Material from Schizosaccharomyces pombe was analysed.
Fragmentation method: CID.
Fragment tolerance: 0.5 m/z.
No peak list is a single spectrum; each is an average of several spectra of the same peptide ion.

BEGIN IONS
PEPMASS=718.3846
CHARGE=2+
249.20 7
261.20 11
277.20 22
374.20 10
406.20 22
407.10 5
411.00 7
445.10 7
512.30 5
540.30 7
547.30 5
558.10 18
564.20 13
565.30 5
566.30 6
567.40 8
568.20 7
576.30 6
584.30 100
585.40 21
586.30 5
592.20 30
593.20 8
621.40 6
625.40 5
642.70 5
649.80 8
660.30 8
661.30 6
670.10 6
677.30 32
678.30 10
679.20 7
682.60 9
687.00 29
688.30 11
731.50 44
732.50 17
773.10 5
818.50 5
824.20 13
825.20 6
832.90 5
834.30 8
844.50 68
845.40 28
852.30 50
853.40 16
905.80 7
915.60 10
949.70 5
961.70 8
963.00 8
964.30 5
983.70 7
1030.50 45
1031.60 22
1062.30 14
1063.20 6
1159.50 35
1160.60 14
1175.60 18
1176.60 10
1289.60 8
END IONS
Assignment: FEEWIFPILNK
Estimated probability: 0.99
Not ruled out: none close
Modified residues: none; Elemental formula: C72H102N14O17; Calculated mass: 1434.7547 Da; Explained intensity: 69%; Bonds covered: 8 of 10; Species: Schizosaccharomyces pombe; Order taken from the database: F1-E2, P7-I8
Fragment annotation: 261.20 (y2); 374.20 (y3); 584.30 (y5); 731.50 (y6); 844.50 (y7); 1030.50 (y8); 1159.50 (y9); 277.20 (b2); 406.20 (b3); 592.20 (b4); 852.30 (b6); 1062.30 (b8); 1175.60 (b9); 1289.60 (b10); 566.30 (y5-H2O); 567.40 (y5-NH3); 834.30 (b6-H2O); 249.20 (a2); 564.20 (a4); 407.10 (b3 M+1); 585.40 (y5 M+1); 593.20 (b4 M+1); 732.50 (y6 M+1); 845.40 (y7 M+1); 853.40 (b6 M+1); 1031.60 (y8 M+1); 1063.20 (b8 M+1); 1160.60 (y9 M+1); 1176.60 (b9 M+1)